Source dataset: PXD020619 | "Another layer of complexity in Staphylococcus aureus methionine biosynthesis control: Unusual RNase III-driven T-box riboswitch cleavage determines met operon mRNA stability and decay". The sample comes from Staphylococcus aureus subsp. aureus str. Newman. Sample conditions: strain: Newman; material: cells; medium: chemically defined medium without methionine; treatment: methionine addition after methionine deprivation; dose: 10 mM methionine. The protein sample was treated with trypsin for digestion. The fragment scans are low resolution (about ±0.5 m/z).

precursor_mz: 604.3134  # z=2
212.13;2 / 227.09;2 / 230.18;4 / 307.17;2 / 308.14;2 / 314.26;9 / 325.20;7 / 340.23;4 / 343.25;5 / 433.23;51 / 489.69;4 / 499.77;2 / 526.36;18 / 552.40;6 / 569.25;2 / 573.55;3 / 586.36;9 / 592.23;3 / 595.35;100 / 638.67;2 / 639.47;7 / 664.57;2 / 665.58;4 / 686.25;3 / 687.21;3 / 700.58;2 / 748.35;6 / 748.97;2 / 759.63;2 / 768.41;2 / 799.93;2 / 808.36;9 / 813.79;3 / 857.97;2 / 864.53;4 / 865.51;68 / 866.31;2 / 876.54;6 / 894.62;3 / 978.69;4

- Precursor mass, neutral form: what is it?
  Subtract 1.00728 from the m/z and multiply the result by 2: 1206.612 Da.

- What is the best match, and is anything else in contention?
  QTIPELPDER(+10.01)
Estimated probability: 99%

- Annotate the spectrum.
  - 212.13: b2-H2O
- 230.18: b2
- 314.26: y2
- 325.20: b3-H2O
- 343.25: b3
- 433.23: y7^2+
- 526.36: y4
- 552.40: b5-NH3
- 569.25: b5
- 595.35: precursor-H2O^2+
- 639.47: y5
- 665.58: b6-NH3
- 768.41: y6
- 865.51: y7
- 876.54: b8-H2O
- 894.62: b8
- 978.69: y8

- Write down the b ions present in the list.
  b2, b3, b5 and b8.